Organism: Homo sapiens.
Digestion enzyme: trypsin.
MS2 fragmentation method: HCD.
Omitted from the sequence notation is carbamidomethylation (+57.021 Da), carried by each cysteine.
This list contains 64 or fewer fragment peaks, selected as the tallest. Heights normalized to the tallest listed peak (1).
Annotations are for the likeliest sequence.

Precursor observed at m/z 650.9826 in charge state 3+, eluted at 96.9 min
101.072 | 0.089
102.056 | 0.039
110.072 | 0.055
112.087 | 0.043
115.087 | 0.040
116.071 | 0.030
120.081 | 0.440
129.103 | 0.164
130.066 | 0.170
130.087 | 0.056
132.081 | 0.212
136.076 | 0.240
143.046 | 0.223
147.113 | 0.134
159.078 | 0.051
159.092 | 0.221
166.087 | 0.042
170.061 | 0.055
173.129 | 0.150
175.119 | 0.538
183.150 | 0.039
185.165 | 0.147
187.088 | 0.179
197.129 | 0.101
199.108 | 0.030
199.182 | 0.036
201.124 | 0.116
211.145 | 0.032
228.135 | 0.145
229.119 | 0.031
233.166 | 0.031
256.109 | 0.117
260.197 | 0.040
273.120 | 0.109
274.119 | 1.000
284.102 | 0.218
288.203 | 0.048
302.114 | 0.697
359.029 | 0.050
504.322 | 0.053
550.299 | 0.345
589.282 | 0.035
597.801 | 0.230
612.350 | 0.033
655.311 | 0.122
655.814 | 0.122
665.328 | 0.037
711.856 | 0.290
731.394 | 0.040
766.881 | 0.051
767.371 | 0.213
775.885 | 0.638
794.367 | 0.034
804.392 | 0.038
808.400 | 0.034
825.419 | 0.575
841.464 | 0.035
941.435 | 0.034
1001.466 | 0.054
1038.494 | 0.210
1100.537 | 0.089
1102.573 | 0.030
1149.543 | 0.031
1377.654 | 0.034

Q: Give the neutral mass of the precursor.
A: Applying (m/z − 1.00728) × 3 yields 1949.926 Da.

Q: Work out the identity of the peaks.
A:
175.119: y1 +R
550.299: y4 +FID
665.328: y5 +D
794.367: y6 +E
941.435: y7 +F
1038.494: y8 +P
597.801: y9^2+ +R
655.311: y10^2+ +D
711.856: y11^2+ +L
775.885: y12^2+ +Q
825.419: y13^2+ +V
302.114: b2 +DW
273.120: y2-17
589.282: y9-17^2+
766.881: y12-18^2+
767.371: y12-17^2+
284.102: b2-18
274.119: a2
201.124: internal LD-28
228.135: internal VQ
229.119: internal LD
101.072: immonium Q
102.056: immonium E
112.087: immonium R-17
120.081: immonium F
159.092: immonium W
655.814: y10^2+ 13C

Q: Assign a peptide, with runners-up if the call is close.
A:
#1 DWVQLDRPFEDFIDR, probability 99%

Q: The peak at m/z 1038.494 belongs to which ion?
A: The annotation at m/z 1038.494 is y8, which stands for the last 8 residues (PFEDFIDR), charge 1+.

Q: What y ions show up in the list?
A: y1, y4, y5, y6, y7, y8, y9, y10, y11, y12 and y13.

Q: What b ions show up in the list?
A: b2.